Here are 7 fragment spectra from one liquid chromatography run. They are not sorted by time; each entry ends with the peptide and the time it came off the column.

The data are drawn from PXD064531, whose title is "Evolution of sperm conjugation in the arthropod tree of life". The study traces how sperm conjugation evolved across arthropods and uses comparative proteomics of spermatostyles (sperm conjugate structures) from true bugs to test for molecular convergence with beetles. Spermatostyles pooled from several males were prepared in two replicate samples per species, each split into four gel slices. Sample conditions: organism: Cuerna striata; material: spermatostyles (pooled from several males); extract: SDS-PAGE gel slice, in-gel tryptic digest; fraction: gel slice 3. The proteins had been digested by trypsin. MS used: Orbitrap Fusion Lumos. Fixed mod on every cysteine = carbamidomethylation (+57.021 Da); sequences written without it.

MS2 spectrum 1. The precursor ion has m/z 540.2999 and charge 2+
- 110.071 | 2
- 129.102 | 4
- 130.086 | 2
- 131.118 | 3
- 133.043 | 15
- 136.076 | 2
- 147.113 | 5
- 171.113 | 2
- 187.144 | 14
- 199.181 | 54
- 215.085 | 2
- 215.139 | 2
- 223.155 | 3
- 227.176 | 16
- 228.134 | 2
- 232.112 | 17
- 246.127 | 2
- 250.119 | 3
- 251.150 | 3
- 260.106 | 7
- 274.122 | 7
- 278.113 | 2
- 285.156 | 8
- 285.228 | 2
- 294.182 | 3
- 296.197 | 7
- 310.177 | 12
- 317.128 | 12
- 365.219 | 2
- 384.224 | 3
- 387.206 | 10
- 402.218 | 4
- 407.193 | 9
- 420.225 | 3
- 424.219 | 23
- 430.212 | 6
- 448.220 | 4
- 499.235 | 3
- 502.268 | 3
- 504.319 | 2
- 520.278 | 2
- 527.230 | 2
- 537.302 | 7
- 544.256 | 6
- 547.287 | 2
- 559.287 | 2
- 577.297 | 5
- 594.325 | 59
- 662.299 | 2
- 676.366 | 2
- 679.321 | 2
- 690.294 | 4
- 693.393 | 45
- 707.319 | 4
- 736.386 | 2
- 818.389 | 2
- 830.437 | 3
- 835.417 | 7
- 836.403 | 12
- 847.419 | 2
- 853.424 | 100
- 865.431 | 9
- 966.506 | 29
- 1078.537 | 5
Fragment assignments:
y1: 147.113
y2: 310.177
y3: 424.219
y4: 537.302
y5: 594.325
y6: 693.393
y7: 853.424
y8: 966.506
b2: 227.176
b3: 387.206
y1-H2O: 129.102
y1-NH3: 130.086
y3-NH3: 407.193
y4-NH3: 520.278
y5-NH3: 577.297
y6-NH3: 676.366
y7-NH3: 836.403
a2: 199.181
internal-GL: 171.113
internal-LN: 228.134
internal-CV-CO: 232.112
internal-LC-CO: 246.127
internal-NY-CO: 250.119
internal-CV: 260.106
internal-LC: 274.122
internal-NY: 278.113
internal-GLN: 285.156
internal-CVG: 317.128
internal-VGLN: 384.224
internal-LCVG: 430.212
internal-GLNY: 448.220
imm. C(cam): 133.043
imm. Y: 136.076
Call: ILCVGLNYK [almost certain, 99%]
Eluted at 68.1 min

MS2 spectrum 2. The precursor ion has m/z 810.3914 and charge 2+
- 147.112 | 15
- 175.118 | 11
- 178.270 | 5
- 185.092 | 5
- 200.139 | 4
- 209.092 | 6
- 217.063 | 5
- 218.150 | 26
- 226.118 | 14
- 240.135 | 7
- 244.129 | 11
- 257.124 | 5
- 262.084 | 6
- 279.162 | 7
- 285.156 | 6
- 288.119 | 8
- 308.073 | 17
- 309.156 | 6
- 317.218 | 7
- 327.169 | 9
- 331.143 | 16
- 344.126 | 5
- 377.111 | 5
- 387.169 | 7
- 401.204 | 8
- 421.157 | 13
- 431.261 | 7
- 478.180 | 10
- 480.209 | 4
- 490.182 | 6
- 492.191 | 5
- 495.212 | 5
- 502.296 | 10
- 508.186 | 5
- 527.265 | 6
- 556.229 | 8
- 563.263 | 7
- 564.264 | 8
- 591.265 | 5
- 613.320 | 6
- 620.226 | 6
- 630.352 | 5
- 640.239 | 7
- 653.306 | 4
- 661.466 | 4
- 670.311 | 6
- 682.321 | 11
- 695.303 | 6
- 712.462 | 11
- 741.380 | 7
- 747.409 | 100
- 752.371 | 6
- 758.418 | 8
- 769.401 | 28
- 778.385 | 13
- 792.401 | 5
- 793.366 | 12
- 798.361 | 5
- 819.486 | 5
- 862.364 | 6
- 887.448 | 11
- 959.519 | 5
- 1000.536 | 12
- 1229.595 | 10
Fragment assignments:
y1: 147.112
y2: 218.150
y3: 317.218
y4: 431.261
y5: 502.296
y6: 630.352
y7: 758.418
y8: 887.448
y9: 1000.536
y11: 1229.595
b2: 244.129
b5: 620.226
b7: 862.364
y2-H2O: 200.139
y6-NH3: 613.320
y7-NH3: 741.380
b2-H2O: 226.118
b3-CH4SO: 327.169
b7-CH4SO: 798.361
p-CH4SO++: 778.385
internal-ANV: 285.156
internal-M(+15.99)ND: 377.111
Call: DKM(+15.99)NDLEQQANVAK [almost certain, 99%]
Eluted at 39.0 min

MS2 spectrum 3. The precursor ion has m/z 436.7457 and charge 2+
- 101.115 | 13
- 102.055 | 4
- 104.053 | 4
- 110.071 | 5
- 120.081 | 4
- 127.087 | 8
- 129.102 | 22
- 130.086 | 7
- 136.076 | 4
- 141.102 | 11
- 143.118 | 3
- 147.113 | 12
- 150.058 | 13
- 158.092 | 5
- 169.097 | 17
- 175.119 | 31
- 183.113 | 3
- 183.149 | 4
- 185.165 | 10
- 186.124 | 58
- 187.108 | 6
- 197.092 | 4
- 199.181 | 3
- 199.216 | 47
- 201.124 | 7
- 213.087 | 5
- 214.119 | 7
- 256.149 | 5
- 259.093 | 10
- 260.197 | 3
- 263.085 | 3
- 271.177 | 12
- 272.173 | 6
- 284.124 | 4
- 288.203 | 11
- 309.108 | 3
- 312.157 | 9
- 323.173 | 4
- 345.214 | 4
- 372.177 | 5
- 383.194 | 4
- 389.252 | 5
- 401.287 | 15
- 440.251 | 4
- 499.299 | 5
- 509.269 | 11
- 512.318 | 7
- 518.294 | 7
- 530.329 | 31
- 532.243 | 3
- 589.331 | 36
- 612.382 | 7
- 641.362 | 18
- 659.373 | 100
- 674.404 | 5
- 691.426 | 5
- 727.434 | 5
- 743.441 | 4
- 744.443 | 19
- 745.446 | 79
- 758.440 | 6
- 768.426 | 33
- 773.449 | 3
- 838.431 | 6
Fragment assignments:
y1: 175.119
y2: 288.203
y3: 401.287
y4: 530.329
y5: 659.373
y6: 758.440
b2: 214.119
y1-NH3: 158.092
y2-NH3: 271.177
y4-H2O: 512.318
y5-H2O: 641.362
b2-NH3: 197.092
a2: 186.124
internal-EEI: 372.177
imm. E: 102.055
Call: NVEEILR [almost certain, 99%]
Eluted at 54.2 min

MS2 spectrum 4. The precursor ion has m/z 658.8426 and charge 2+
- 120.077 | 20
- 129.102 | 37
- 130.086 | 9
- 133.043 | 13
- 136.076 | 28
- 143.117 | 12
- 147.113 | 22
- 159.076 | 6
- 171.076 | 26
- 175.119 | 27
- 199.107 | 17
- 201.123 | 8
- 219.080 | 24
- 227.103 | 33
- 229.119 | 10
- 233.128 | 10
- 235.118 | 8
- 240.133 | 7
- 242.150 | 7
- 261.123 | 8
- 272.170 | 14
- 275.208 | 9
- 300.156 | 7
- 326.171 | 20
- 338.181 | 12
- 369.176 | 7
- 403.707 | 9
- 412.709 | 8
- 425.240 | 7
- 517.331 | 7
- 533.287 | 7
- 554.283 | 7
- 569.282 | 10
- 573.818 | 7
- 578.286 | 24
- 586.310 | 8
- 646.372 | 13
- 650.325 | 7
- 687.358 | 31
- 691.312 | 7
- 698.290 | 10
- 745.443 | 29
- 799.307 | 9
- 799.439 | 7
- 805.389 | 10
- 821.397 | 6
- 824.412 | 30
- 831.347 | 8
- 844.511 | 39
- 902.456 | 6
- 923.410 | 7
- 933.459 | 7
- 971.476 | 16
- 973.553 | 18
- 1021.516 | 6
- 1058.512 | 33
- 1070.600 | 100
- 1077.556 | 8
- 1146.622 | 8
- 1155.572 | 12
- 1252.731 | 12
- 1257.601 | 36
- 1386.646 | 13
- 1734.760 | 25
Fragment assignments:
y1: 147.113
y2: 275.208
y4: 517.331
y5: 646.372
y6: 745.443
y7: 844.511
y8: 973.553
y9: 1070.600
y1-H2O: 129.102
y1-NH3: 130.086
a2: 219.080
p-NH3++: 650.325
internal-PEV: 326.171
internal-PEVV: 425.240
internal-PEVVE: 554.283
Call: DMPEVVELEKK [almost certain, 99%]
Eluted at 62.9 min

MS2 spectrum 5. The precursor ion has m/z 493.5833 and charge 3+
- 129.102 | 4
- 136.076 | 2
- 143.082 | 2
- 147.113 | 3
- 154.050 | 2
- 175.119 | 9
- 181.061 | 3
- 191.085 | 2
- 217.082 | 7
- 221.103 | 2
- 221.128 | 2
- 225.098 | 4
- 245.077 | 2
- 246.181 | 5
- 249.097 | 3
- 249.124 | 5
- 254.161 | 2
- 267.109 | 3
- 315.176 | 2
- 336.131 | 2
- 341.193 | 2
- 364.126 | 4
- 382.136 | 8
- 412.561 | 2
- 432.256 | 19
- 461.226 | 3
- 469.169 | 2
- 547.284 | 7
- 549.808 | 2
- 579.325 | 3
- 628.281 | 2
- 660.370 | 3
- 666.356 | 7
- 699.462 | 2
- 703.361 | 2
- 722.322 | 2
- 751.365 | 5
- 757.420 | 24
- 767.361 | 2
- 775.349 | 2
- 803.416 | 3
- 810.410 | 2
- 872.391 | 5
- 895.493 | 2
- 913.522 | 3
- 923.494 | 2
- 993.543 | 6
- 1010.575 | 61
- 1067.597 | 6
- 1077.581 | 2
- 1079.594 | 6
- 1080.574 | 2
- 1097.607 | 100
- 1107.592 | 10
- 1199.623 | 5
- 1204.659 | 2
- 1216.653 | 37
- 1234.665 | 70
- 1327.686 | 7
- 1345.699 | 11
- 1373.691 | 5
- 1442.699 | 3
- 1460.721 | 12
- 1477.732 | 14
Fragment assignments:
y1: 175.119
y4: 432.256
y5: 547.284
y6: 660.370
y7: 757.420
y8: 913.522
y9: 1010.575
y10: 1097.607
y11: 1234.665
b2: 245.077
b3: 382.136
b4: 469.169
b6: 722.322
y9-NH3: 993.543
y10-H2O: 1079.594
y10-NH3: 1080.574
y11-H2O: 1216.653
y12-H2O: 1345.699
b3-H2O: 364.126
a2: 217.082
internal-HS: 225.098
internal-EH-H2O: 249.097
internal-PR: 254.161
internal-EH: 267.109
internal-SPR: 341.193
internal-PRPLD: 579.325
Call: DEHSPRPLDGSLR [almost certain, 99%]
Eluted at 41.4 min

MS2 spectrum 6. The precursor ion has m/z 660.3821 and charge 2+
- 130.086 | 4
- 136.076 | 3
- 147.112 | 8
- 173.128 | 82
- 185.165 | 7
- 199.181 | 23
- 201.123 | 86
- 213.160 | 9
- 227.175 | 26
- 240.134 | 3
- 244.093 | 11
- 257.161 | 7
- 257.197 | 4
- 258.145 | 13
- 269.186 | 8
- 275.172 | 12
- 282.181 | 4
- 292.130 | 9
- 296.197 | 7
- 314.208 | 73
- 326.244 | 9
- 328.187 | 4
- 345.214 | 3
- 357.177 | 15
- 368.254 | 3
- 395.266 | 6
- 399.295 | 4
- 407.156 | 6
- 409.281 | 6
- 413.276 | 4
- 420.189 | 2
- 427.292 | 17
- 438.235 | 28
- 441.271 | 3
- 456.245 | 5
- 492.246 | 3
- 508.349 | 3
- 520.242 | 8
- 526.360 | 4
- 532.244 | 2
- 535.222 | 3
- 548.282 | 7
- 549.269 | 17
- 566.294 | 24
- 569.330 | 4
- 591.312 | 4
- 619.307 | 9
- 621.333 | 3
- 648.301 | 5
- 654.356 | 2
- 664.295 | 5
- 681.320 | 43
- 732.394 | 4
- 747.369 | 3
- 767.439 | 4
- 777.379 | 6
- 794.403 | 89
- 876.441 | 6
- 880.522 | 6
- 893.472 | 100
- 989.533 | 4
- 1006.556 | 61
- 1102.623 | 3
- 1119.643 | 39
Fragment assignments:
y1: 147.112
y2: 275.172
y3: 438.235
y4: 566.294
y5: 681.320
y6: 794.403
y7: 893.472
y8: 1006.556
y9: 1119.643
b2: 201.123
b3: 314.208
b4: 427.292
b5: 526.360
y1-NH3: 130.086
y2-H2O: 257.161
y2-NH3: 258.145
y4-H2O: 548.282
y4-NH3: 549.269
y5-NH3: 664.295
y6-NH3: 777.379
y7-NH3: 876.441
y8-NH3: 989.533
y9-NH3: 1102.623
b3-H2O: 296.197
b4-H2O: 409.281
b5-H2O: 508.349
a2: 173.128
a4: 399.295
internal-LV-CO: 185.165
internal-IL-CO: 199.181
internal-LV: 213.160
internal-IL: 227.175
internal-DQ: 244.093
internal-QY: 292.130
internal-LLV: 326.244
internal-VLD: 328.187
internal-LDQ: 357.177
internal-DQY: 407.156
internal-QYQ: 420.189
internal-LVLD: 441.271
internal-VLDQ: 456.245
internal-LDQY: 520.242
imm. Y: 136.076
Call: SILLVLDQYQK [almost certain, 99%]
Eluted at 89.1 min

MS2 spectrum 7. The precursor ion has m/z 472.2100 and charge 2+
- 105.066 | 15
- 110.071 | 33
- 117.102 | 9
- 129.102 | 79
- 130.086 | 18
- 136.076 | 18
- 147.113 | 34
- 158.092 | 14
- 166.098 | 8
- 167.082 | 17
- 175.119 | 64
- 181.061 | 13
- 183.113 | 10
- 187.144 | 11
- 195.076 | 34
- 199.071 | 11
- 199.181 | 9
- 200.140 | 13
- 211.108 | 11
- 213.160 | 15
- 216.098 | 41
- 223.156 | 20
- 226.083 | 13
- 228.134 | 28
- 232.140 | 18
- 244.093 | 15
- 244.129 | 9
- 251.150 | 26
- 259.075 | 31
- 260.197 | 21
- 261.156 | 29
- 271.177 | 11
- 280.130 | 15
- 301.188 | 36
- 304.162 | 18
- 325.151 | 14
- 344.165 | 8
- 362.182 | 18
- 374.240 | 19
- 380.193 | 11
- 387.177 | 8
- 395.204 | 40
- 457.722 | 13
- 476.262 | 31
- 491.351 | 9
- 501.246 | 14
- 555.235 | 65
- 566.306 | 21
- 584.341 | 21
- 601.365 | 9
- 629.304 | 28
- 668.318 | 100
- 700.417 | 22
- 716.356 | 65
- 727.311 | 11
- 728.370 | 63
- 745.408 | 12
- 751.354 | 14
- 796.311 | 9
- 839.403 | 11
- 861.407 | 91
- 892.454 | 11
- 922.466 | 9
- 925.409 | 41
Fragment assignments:
y1: 175.119
y2: 232.140
y3: 395.204
y4: 555.235
y5: 668.318
y1-NH3: 158.092
y6-CH4SO: 751.354
b2-NH3: 259.075
imm. Y: 136.076
Call: QM(+15.99)LCYGR [almost certain, 98%]
Eluted at 35.3 min